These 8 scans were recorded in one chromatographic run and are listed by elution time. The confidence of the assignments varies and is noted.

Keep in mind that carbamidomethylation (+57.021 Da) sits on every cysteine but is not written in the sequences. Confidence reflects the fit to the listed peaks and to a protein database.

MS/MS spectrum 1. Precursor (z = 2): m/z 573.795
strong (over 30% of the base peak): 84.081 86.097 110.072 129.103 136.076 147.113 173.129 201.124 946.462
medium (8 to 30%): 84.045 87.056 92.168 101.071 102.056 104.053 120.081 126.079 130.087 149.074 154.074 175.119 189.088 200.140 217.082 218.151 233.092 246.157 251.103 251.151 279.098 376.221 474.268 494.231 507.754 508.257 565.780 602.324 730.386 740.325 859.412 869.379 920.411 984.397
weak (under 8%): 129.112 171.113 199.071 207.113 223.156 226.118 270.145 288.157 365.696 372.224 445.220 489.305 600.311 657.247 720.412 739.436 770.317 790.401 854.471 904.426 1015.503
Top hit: SLSEQQLDAR
Probability: 0.99
Competing matches: none close
Calculated mass: 1145.5677 Da
Explained intensity: 34%
Protein's organism: Mus musculus
Residues whose order the peaks leave open: S1-L2, L7-D8
Peak identities:
84.05: imm E-H2O
86.10: imm L/I
101.07: imm Q
102.06: imm E
173.13: a2
175.12: y1
201.12: b2
246.16: y2
270.15: b3-H2O
288.16: b3
365.70: y6^2
474.27: y4
602.32: y5
730.39: y6
946.46: y8

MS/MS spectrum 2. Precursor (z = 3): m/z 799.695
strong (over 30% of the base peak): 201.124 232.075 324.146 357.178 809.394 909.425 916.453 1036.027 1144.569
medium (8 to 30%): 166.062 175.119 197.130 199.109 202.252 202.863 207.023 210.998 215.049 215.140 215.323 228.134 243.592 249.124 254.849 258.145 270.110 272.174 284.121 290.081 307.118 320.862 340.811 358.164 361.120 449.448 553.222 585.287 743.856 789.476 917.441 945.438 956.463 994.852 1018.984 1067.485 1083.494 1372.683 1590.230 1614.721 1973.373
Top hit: ACEFAGFQCQ[+0.9840]IQFGPHNEQK
Probability: 0.35
Competing matches: ACEFAGFQCQIQ[+0.9840]FGPHNEQK (confidence 0.15); ACEFAGFQ[+0.9840]CQIQFGPHNEQK (confidence 0.15); ACEFAGFQCQIQFGPHNEQK via the M+1 peak (confidence 0.10); something else (confidence 0.25)
Peak identities (first sequence):
232.08: b2
258.15: y2-NH3
361.12: b3
809.39: y7
945.44: y16^2
956.46: y8
1083.49: y18^2

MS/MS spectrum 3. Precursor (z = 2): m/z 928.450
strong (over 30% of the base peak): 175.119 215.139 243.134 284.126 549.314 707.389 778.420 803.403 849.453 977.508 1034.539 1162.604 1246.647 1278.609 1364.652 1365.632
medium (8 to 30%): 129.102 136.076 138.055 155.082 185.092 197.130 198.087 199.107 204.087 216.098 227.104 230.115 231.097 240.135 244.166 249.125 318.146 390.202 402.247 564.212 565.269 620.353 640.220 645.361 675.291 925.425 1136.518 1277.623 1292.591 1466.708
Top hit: IEFTSDQGQAASAFNIR via the M+1 peak
Probability: 0.80
Competing matches: something else (confidence 0.20)
Peak identities:
175.12: y1
215.14: a2
230.12: AAS internal
243.13: b2
249.13: FT internal
390.20: b3
402.25: y3
549.31: y4
620.35: y5
675.29: b6-H2O
707.39: y6
778.42: y7
849.45: y8
977.51: y9
1034.54: y10
1162.60: y11
1277.62: y12
1364.65: y13

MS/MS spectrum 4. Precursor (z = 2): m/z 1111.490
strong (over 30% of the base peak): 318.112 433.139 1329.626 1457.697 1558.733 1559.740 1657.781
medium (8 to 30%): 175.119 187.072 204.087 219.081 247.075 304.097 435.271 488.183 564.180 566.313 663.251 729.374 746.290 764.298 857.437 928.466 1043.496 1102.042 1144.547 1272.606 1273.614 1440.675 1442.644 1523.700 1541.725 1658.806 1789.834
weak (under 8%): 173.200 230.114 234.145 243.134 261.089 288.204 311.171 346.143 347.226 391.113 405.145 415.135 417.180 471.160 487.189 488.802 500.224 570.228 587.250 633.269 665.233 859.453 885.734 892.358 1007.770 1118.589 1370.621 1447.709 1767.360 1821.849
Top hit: DMGEMVTQGQTDAQYMFLR via the M+1 peak
Probability: 0.90
Competing matches: none close
Calculated mass: 2219.9650 Da
Explained intensity: 78%
Protein's organism: Mus musculus
Residues whose order the peaks leave open: D1-M2
Peak identities:
175.12: y1
187.07: GE internal
219.08: a2
230.11: TQ internal
247.08: b2
261.09: EM internal
288.20: y2
304.10: b3
318.11: MGE internal
405.15: a4
415.14: b4-H2O
417.18: GEMV internal
433.14: b4
435.27: y3
564.18: b5
566.31: y4
663.25: b6
729.37: y5
746.29: b7-H2O
764.30: b7
857.44: y6
892.36: b8
928.47: y7
1043.50: y8
1144.55: y9
1272.61: y10
1273.61: y10 iso1
1329.63: y11
1440.68: y12-NH3
1457.70: y12
1541.73: y13-NH3
1558.73: y13
1559.74: y13 iso1
1657.78: y14

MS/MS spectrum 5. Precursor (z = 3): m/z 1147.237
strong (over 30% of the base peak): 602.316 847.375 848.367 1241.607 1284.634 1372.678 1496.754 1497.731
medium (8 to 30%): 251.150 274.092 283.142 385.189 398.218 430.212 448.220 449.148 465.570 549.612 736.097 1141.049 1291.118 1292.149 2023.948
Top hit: AASAFFTYVSLN[+0.9840]QEGKPM[+15.9949]PVPQLVPETEDEK
Probability: 0.30
Competing matches: AASAFFTYVSLNQ[+0.9840]EGKPM[+15.9949]PVPQLVPETEDEK (confidence 0.15); something else (confidence 0.55)
Peak identities (first sequence):
283.14: b4-H2O
430.21: b5-H2O
448.22: b5
847.38: y7
1241.61: y22^2
1284.63: y11
1291.12: y23^2
1372.68: y24^2
1496.75: y26^2

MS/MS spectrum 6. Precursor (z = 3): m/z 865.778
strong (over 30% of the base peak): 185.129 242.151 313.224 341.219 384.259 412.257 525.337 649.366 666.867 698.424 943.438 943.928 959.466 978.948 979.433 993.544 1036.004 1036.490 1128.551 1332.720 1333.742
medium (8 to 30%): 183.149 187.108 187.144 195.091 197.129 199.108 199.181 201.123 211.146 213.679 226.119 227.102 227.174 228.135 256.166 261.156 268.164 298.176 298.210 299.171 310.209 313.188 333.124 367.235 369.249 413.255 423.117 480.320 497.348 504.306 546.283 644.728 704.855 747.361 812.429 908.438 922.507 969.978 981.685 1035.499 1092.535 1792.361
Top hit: unassigned

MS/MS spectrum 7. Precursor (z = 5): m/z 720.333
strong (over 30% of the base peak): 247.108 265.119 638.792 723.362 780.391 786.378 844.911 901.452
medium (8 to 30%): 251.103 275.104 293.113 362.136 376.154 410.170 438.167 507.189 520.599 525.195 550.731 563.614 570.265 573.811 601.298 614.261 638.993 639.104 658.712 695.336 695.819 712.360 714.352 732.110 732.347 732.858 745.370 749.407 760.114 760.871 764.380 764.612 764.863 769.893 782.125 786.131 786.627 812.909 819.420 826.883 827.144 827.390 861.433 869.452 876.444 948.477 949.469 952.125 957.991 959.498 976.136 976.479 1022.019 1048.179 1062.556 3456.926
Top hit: EYYSEADASHCIQQILEAVLHCHQM[+15.9949]GVVHR via the M+1 peak
Probability: 0.60
Competing matches: EYYSEADASHCIQ[+0.9840]QILEAVLHCHQM[+15.9949]GVVHR (confidence 0.20); something else (confidence 0.20)
Peak identities (first sequence):
251.10: YS internal
265.12: a2
275.10: b2-H2O
293.11: b2
438.17: b3-H2O
520.60: y13^3
525.20: b4-H2O
563.61: y14^3
570.27: y9^2
601.30: y15^3
638.79: y10^2
638.99: y16^3
695.34: y11^2
780.39: y13^2
812.91: y14-CH4SO^2
844.91: y14^2
869.45: y15-CH4SO^2
901.45: y15^2
949.47: y16-NH3^2
952.13: y24^3
957.99: y16^2
1022.02: y17^2

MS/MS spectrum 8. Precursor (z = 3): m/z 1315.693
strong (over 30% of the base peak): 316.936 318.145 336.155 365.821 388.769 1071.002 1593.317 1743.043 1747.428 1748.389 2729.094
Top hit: MVTLAELLALLAALLATASGYFVSIDAHAEECFFER via the M+2 peak
Probability: 0.55
Competing matches: TYASGVKPSTIHMVSTPQASKAISSRGHHSISYTLSR via the M+2 peak (confidence 0.05); something else (confidence 0.40)
Peak identities (first sequence):
1593.32: b31^2

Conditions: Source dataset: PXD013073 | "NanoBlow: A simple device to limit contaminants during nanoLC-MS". This one is from Mus musculus. Recorded for this sample: material: brain tryptic digest; dose: 100 ng peptide injected. The peptides come from proteins digested with trypsin. Tandem mass spectra were obtained on Q Exactive by means of HCD fragmentation.